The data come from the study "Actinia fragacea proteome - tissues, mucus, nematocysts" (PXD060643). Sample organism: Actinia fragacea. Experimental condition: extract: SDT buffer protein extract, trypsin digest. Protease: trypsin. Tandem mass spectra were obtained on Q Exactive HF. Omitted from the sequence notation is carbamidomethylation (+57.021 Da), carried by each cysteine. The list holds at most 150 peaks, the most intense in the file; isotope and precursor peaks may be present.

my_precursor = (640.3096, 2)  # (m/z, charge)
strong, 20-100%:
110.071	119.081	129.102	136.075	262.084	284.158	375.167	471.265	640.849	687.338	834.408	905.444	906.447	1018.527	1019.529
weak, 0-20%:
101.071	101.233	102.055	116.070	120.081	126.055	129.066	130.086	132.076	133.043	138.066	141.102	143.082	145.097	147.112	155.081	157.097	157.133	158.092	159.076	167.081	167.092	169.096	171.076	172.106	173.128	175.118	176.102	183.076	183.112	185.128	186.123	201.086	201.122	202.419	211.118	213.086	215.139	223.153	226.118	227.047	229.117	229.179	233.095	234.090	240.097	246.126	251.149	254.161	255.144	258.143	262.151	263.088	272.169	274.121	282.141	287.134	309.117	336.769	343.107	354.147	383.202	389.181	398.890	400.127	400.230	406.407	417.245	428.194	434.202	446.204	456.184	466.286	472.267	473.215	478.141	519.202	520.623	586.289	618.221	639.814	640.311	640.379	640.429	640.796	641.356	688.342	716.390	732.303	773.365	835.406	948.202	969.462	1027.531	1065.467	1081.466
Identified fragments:
175.12 y1 +R
400.23 y3 +PQ
471.27 y4 +A
586.29 y5 +D
687.34 y6 +T
834.41 y7 +F
905.44 y8 +A
1018.53 y9 +I
262.08 b2 +TC
375.17 b3 +I
446.20 b4 +A
158.09 y1-NH3
383.20 y3-NH3
428.19 b4-H2O
234.09 a2
141.10 int(AP-CO)
157.13 int(IA-CO)
169.10 int(AP)
185.13 int(IA)
226.12 int(PQ)
246.13 int(CI-CO)
274.12 int(CI)
101.07 imm(Q)
120.08 imm(F)
133.04 imm(C(cam))
263.09 b2+i
472.27 y4+i
688.34 y6+i
835.41 y7+i
906.45 y8+i
1019.53 y9+i
Candidates:
#1 TCIAFTDAPQR, probability 98%
PTMs: only the fixed ones
Theoretical neutral mass: 1278.6027 Da
Backbone bonds with an ion: 8 of 10
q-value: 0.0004
Precursor neutral mass: 1278.605 Da
Residues the ladder does not order: T1-C2, P9-Q10